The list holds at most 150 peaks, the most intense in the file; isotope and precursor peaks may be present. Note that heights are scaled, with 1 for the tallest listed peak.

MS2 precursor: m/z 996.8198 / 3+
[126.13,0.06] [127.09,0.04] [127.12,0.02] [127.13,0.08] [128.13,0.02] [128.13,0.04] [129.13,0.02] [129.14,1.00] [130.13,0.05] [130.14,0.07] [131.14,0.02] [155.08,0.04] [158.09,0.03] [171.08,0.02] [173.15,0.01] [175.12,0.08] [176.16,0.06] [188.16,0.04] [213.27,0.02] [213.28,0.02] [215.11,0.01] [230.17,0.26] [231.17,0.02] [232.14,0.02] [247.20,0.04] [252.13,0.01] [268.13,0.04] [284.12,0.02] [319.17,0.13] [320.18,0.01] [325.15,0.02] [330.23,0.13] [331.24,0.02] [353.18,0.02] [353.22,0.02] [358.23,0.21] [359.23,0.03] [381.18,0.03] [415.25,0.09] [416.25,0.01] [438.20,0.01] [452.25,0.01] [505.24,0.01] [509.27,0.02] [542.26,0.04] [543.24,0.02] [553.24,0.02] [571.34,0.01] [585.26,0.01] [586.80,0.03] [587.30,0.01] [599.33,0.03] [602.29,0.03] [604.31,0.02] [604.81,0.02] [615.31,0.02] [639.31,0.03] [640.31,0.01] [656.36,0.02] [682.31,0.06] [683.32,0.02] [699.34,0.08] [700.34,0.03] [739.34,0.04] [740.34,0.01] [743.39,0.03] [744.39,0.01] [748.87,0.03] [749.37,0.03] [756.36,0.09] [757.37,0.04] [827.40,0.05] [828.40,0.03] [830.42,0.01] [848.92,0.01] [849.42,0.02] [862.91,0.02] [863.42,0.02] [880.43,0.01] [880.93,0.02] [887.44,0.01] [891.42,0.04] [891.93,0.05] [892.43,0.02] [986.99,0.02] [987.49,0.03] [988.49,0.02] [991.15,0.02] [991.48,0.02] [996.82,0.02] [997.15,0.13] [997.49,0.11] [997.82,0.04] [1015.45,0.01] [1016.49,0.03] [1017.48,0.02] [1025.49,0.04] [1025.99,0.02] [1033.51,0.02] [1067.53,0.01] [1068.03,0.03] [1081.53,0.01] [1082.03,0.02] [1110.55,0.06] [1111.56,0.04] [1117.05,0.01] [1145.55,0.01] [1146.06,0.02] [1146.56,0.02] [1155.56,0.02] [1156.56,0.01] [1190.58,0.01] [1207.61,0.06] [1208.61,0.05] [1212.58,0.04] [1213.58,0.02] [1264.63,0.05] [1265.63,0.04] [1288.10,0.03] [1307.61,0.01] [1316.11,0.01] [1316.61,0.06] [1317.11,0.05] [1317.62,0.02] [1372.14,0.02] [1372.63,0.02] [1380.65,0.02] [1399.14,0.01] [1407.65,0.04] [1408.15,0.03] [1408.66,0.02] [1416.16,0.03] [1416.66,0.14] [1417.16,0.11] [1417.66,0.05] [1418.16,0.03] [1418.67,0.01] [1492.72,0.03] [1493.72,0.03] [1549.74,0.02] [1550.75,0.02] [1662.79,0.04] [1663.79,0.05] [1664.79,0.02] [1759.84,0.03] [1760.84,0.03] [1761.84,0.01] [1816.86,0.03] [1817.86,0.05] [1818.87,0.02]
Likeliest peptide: (tmt)-QGPSGSSGERGPP(ox)GPMGPP(ox)GLAGPPGESGR (75%); alternatively other (25%)
Peaks accounted for:
ion	m/z
reporter	126.13
internal-GP-CO	127.09
reporter	127.12
reporter	127.13
reporter	128.13
reporter	128.13
reporter	129.13
reporter	129.14
reporter	130.13
reporter	130.14
reporter	131.14
internal-GP	155.08
y1-NH3	158.09
internal-P(ox)G	171.08
y1	175.12
y2-NH3	215.11
tag ion	230.17
tag ion isotope	231.17
y2	232.14
internal-GPP	252.13
internal-GPP(ox)	268.13
internal-PGE	284.12
y3	319.17
y3 isotope	320.18
internal-GPP(ox)G	325.15
a1	330.23
a1 isotope	331.24
b1	358.23
b1 isotope	359.23
internal-PPGE	381.18
b2	415.25
b2 isotope	416.25
internal-PP(ox)GLA	452.25
y5	505.24
internal-PP(ox)GLAG	509.27
internal-PP(ox)GPMG	553.24
a4	571.34
y6-NH3	585.26
b10^2+	586.80
b10^2+ isotope	587.30
b4	599.33
y6	602.29
y13^2+	604.31
y13^2+ isotope	604.81
b11^2+	615.31
b5	656.36
y7-NH3	682.31
y7-NH3 isotope	683.32
y7	699.34
y7 isotope	700.34
y8-NH3	739.34
y8-NH3 isotope	740.34
b6	743.39
b6 isotope	744.39
b14^2+	748.87
b14^2+ isotope	749.37
y8	756.36
y8 isotope	757.37
y9	827.40
y9 isotope	828.40
b7	830.42
b16^2+	862.91
b16^2+ isotope	863.42
y19^2+	880.43
y19^2+ isotope	880.93
b8	887.44
b17^2+	891.42
b17^2+ isotope	891.93
b17^2+ 2nd isotope	892.43
y21^2+	986.99
y21^2+ isotope	987.49
a9	988.49
precursor-NH3^3+	991.15
precursor-NH3^3+ isotope	991.48
precursor^3+	996.82
b9	1016.49
b9 isotope	1017.48
b21^2+	1081.53
b21^2+ isotope	1082.03
y12	1110.55
y12 isotope	1111.56
b22^2+	1117.05
b23^2+	1145.55
b23^2+ isotope	1146.06
b23^2+ 2nd isotope	1146.56
b10-NH3	1155.56
b10-NH3 isotope	1156.56
y13-NH3	1190.58
y13	1207.61
y13 isotope	1208.61
b11-NH3	1212.58
b11-NH3 isotope	1213.58
y14	1264.63
y14 isotope	1265.63
y29^2+	1316.11
y16	1492.72
y16 isotope	1493.72
y17	1549.74
y17 isotope	1550.75
y18	1662.79
y18 isotope	1663.79
y18 2nd isotope	1664.79
y19	1759.84
y19 isotope	1760.84
y19 2nd isotope	1761.84
y20	1816.86
y20 isotope	1817.86
y20 2nd isotope	1818.87

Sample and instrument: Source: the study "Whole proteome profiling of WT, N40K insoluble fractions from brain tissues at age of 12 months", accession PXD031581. Sample from Mus musculus. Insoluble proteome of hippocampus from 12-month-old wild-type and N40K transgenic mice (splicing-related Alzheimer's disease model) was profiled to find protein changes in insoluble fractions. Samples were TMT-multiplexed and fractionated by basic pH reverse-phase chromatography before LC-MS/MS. Sample conditions: run type: fraction series; material: hippocampus; time: 12 months of age; extract: RIPA-insoluble fraction (8 M urea, 2% SDS); tmt mix: wild type and N40K transgenic; fraction: 29. Cleaved with trypsin. The peptide ions were fragmented by HCD; the mass spectrometer was Q Exactive HF.